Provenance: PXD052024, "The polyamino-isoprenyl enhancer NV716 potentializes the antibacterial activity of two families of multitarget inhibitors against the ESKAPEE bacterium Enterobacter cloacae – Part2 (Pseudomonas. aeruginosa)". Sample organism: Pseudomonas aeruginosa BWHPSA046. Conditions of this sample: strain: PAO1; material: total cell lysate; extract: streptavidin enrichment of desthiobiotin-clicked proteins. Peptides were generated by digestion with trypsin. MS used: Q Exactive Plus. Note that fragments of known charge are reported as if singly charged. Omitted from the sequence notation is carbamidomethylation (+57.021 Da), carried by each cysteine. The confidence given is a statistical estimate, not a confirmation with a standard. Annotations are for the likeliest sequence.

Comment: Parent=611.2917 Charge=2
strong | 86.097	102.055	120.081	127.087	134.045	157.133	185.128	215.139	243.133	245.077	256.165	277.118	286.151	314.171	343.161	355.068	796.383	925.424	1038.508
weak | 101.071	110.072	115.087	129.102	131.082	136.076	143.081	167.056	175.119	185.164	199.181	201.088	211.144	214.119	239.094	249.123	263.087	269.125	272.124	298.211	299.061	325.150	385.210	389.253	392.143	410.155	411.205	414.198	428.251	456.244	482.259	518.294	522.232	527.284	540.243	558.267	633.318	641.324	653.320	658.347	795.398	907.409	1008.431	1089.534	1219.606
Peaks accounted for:
ion	m/z
immonium L/I	86.10
immonium E	102.06
a2	115.09
immonium F	120.08
y1	134.05
b2	143.08
y2-H2O	245.08
b3	256.17
y2	263.09
internal EAA	272.12
internal GGK[Carbamyl]	286.15
internal AIE	314.17
b4	385.21
y3-H2O	392.14
y3	410.16
a5	428.25
b5	456.24
b6	527.28
b8	641.32
b9-NH3	795.40
Assignment: AAIEAAGGK[Carbamyl]FED, 90%
Mods: carbamylation on K9; Chemical formula: C52H80N14O20; Explained intensity: 39%; Bond coverage: 9 of 11